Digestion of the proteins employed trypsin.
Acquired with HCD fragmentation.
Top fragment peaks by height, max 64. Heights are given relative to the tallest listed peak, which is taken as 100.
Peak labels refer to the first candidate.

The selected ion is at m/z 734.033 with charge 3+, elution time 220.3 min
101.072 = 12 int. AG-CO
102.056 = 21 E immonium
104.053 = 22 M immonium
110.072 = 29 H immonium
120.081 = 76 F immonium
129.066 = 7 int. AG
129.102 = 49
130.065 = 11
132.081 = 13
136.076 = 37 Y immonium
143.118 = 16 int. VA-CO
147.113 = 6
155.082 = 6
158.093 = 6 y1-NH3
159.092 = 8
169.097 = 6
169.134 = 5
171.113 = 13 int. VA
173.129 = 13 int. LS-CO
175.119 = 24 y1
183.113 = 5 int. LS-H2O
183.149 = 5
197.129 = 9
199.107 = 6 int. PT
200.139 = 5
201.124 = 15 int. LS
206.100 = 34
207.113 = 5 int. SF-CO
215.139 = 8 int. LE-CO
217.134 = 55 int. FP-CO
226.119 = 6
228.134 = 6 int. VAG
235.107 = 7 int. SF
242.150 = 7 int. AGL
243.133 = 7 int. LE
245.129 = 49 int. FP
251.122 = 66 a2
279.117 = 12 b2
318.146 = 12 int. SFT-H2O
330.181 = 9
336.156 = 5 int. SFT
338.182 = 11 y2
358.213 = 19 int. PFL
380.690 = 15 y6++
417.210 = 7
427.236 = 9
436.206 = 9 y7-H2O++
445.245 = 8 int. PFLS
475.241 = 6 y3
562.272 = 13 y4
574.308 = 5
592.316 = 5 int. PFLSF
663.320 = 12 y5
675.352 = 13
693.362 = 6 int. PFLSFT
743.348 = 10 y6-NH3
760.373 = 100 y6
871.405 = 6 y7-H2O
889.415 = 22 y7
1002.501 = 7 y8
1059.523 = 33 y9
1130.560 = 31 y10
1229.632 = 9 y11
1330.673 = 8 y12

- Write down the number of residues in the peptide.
  It has 19 residues.

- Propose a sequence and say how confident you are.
  MFPFLSFTVAGLEPTSHYR (prob. 99%)